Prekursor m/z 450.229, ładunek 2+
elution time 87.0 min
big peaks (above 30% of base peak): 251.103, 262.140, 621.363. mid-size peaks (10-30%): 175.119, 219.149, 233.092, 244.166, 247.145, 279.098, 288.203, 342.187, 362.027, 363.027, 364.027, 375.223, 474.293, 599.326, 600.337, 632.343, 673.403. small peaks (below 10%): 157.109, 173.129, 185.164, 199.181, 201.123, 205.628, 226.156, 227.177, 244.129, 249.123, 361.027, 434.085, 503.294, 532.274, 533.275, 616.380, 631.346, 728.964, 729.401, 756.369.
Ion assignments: 219.149 [internal FV-CO]; 244.129 [y2-H2O]; 247.145 [internal FV]; 251.103 [a2]; 262.140 [y2]; 279.098 [b2]; 375.223 [y3]; 474.293 [y4]; 621.363 [y5]
Putative IDs: {"DYFVIDK": "98%"}
Modified residues: none
Chemical formula: C43H62N8O13
Calculated monoisotopic mass: 898.4436 Da
Bond coverage: 4 of 6
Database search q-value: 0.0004
From protein: ATP phosphoribosyltransferase regulatory subunit (hisZ, O67223)
Precursor neutral mass: 898.443 Da
Order taken from the database: D1-Y2, D6-K7

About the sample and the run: The sample was prepared from Aquifex aeolicus. Experimental condition: strain: VF5; material: cells; medium: SME mineral medium with H2/CO2 and thiosulfate; time: late exponential phase; extract: soluble fraction. Protease for the digest: trypsin. Spectra from Q Exactive, fragmentation method HCD.